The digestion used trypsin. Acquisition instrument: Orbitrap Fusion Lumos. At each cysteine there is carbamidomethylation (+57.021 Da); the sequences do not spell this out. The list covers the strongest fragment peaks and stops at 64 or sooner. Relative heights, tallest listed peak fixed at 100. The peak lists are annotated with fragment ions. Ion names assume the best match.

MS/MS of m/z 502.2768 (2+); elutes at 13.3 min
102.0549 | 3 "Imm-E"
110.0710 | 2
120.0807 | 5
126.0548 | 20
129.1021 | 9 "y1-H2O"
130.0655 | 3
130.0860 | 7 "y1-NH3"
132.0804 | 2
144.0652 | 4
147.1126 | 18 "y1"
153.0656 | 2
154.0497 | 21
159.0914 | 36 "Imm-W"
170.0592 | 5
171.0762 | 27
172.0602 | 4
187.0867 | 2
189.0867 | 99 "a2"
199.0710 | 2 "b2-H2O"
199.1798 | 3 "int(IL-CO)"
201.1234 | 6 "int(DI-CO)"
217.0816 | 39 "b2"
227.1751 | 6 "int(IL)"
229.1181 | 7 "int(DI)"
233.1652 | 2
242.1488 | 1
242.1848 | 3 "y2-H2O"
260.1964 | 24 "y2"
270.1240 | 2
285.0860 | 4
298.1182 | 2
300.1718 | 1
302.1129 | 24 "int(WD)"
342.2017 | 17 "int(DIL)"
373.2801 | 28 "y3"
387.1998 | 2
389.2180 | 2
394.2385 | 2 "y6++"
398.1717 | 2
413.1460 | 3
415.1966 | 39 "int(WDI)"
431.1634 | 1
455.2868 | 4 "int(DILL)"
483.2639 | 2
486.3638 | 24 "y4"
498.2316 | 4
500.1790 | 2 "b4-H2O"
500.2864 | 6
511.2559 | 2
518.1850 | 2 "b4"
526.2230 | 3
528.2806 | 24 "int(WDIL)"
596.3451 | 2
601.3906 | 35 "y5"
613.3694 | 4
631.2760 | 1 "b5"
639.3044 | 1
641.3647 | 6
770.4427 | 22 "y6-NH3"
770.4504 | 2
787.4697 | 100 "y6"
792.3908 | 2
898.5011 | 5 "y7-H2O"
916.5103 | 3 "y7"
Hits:
#1 SEWDILLK (99%)
Modifications: none | Elemental formula: C47H74N10O14 | Calculated monoisotopic mass: 1002.5386 Da | Precursor mass error: +0.4 ppm | Share of listed intensity explained: 79% | Neutral mass: 1002.539 Da | Stretches of unproven order: none